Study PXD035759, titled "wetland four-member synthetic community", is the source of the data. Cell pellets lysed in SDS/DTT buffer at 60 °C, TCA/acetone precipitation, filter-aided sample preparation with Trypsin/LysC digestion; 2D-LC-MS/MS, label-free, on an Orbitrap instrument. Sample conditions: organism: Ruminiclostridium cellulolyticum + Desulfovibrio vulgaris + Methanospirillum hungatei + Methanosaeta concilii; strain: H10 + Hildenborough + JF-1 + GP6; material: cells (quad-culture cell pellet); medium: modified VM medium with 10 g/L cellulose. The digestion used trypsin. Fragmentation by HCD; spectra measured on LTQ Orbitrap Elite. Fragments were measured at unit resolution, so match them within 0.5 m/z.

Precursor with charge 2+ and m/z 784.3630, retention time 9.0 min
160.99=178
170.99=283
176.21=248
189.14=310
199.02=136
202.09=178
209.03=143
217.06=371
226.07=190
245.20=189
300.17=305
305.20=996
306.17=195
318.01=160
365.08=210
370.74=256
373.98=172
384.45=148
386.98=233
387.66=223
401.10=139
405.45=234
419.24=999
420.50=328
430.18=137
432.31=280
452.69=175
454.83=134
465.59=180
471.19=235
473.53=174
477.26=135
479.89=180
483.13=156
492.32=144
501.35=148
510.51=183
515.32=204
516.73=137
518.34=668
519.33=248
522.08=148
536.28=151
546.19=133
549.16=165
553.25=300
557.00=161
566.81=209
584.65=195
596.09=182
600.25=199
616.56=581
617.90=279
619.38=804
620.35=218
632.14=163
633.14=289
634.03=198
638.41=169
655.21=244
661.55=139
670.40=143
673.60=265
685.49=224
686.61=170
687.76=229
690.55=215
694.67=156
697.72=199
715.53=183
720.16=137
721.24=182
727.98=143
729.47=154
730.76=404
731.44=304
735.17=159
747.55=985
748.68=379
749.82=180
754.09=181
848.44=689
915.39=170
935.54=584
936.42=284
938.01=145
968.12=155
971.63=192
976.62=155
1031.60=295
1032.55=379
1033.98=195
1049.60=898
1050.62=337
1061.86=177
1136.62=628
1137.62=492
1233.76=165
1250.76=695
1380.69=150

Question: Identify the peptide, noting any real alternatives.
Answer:
1. TSENSNSTQTVNSAK, probability 99%

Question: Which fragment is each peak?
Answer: 305.20 (y3), 419.24 (y4), 518.34 (y5), 619.38 (y6), 747.55 (y7), 848.44 (y8), 935.54 (y9), 1049.60 (y10), 1136.62 (y11), 1250.76 (y12), 690.55 (y13^2), 189.14 (b2), 432.31 (b4), 729.47 (y7-H2O), 1031.60 (y10-H2O), 300.17 (b3-H2O), 501.35 (y5-NH3 or b5-H2O), 1032.55 (y10-NH3 or b10-H2O), 620.35 (y6 isotope), 748.68 (y7 isotope), 936.42 (y9 isotope), 1050.62 (y10 isotope), 1137.62 (y11 isotope)

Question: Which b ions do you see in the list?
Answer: b2 and b4.

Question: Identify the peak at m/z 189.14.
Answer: The peak at m/z 189.14 belongs to b2, i.e. the first 2 residues (TS), charge 1+.